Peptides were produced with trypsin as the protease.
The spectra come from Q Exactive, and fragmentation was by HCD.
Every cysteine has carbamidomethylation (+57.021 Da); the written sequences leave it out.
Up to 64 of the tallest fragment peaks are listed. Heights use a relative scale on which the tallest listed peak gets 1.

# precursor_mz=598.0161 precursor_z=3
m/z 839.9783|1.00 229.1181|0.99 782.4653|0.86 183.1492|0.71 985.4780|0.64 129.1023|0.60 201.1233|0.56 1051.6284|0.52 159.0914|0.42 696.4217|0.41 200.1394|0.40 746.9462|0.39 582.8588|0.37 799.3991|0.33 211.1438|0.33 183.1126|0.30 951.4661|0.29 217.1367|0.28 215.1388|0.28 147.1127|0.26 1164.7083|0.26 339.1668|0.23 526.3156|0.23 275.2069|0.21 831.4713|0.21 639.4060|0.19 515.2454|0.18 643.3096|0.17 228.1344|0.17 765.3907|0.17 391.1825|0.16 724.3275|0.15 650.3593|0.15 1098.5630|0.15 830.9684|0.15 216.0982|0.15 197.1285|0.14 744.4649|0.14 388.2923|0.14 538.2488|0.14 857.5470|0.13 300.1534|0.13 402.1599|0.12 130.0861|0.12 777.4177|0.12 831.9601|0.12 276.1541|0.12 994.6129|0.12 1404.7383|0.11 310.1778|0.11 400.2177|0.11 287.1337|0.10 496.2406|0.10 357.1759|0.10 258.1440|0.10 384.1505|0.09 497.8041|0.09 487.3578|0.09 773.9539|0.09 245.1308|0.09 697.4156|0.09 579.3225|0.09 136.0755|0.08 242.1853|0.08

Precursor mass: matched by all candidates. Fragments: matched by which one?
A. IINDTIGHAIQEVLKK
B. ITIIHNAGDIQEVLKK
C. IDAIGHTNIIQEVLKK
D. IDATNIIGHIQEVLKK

D fits best. Matches (b and y ions) = 8 for A, 9 for B, 12 for C and 21 for D.

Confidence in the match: 99%
Peak assignments: y1-H2O = 129.1023; y1-NH3 = 130.0861; y1 = 147.1127; int(NI-CO) = 200.1394; a2 = 201.1233; int(TN) = 216.0982; int(NI) = 228.1344; b2 = 229.1181; int(LK) = 242.1853; y2 = 275.2069; int(ATN) = 287.1337; b3 = 300.1534; int(QEV-H2O) = 339.1668; int(QEV) = 357.1759; y3 = 388.2923; int(ATNI) = 400.2177; int(DATN) = 402.1599; y4 = 487.3578; y8++ = 497.8041; b5 = 515.2454; y9++ = 526.3156; y10++ = 582.8588; y11++ = 639.4060; y12++ = 696.4217; y6 = 744.4649; y13++ = 746.9462; y14-NH3++ = 773.9539; y14++ = 782.4653; y15-H2O++ = 830.9684; y15-NH3++ = 831.4713; y15++ = 839.9783; y7 = 857.5470; y8 = 994.6129; y9 = 1051.6284; y10 = 1164.7083; b13 = 1404.7383